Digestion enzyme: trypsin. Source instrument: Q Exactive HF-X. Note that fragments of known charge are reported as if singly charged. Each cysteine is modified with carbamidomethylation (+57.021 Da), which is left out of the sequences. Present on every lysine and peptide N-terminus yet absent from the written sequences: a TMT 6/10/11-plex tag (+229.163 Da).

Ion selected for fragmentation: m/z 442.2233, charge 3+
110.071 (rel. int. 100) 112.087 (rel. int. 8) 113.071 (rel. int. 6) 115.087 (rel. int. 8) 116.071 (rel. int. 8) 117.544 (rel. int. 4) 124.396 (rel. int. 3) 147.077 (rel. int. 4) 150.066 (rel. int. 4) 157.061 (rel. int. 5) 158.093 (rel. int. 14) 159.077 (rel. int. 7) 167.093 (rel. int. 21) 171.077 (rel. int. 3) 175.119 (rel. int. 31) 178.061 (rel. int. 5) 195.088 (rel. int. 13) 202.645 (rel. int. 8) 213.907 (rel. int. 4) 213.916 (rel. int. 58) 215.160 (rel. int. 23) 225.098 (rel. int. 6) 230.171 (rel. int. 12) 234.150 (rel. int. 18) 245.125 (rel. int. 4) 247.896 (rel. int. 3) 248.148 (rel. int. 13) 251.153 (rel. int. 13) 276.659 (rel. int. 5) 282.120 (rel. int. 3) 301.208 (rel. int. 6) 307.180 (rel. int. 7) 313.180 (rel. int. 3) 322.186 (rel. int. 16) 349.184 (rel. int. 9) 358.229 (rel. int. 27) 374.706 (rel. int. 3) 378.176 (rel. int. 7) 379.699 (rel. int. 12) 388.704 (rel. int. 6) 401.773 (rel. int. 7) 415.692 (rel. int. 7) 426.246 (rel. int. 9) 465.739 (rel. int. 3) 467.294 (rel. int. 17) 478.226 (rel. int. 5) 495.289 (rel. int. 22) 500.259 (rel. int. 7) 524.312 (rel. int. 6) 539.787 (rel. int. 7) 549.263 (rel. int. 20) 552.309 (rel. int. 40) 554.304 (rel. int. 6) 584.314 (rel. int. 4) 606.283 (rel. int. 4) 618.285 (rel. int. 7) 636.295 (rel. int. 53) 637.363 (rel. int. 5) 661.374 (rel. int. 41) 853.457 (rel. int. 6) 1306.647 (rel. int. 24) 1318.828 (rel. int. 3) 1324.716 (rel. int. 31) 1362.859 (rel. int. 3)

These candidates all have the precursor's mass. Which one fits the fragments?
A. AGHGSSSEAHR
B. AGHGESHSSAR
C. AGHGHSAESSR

Candidate C: AGHGHSAESSR. Matched b and y ions: 8 for A, 8 for B and 13 for C.

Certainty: 99%
Peak identities: 175.119 = y1, 349.184 = y3, 478.226 = y4, 549.263 = y5, 636.295 = y6, 415.692 = y8++, 301.208 = b1, 358.229 = b2, 495.289 = b3, 248.148 = b3++, 552.309 = b4, 276.659 = b4++, 388.704 = b6++, 158.093 = y1-NH3, 245.125 = y2-NH3, 618.285 = y6-H2O, 378.176 = y7-H2O++, 379.699 = b6-H2O++, 467.294 = a3, 524.312 = a4, 159.077 = internal SA, 167.093 = internal GH-CO, 195.088 = internal GH, 225.098 = internal HS, 282.120 = internal GHS, 110.071 = Imm-H, 112.087 = Imm-R-NH3, 230.171 = cleaved tag